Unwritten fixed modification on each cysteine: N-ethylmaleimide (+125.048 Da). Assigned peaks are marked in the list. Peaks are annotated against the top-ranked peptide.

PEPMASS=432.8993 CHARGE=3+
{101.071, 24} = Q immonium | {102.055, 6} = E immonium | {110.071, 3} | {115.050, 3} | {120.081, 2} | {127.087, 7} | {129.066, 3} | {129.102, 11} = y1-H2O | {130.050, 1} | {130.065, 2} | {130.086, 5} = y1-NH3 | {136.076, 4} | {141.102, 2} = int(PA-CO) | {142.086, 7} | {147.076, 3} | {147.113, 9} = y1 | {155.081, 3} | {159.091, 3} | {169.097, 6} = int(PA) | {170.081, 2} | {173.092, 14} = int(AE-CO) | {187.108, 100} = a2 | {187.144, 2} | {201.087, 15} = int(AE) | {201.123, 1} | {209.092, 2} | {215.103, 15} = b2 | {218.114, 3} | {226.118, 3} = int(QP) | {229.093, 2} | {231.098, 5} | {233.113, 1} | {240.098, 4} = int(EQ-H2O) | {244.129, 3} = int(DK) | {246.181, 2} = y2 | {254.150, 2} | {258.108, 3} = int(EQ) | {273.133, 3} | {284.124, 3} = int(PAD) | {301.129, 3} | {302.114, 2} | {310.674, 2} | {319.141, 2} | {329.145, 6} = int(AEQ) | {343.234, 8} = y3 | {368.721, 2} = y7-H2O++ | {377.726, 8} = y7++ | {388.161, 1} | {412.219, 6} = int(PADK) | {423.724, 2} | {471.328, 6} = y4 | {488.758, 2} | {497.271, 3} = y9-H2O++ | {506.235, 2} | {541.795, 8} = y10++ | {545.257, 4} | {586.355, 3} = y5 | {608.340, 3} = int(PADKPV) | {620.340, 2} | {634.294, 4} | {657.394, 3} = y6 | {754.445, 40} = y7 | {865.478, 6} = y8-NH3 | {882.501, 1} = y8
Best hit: DVAEQPADKPVK
Match probability: 0.99
Modifications: none
Precursor error: +3.0 ppm
Share of listed intensity explained: 78%
Protein's organism: Caenorhabditis elegans
Measured neutral mass: 1295.676 Da
Peptide ends: one end was not made by the enzyme
Order not shown by the fragments: D1-V2, A3-E4

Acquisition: Sample from Caenorhabditis elegans. Worms lysed in urea, trypsin digested, diGly (K-ε-GG) antibody enrichment of Ub-peptides, C18 StageTip cleanup, label-free LC-MS/MS on Q Exactive Plus. The sample: material: whole worms; genotype: wild type; time: day 5 of adulthood; extract: diGly (K-ε-GG) peptide enrichment; treatment: vector RNAi (control). Digested with trypsin. Ion dissociation was performed by HCD.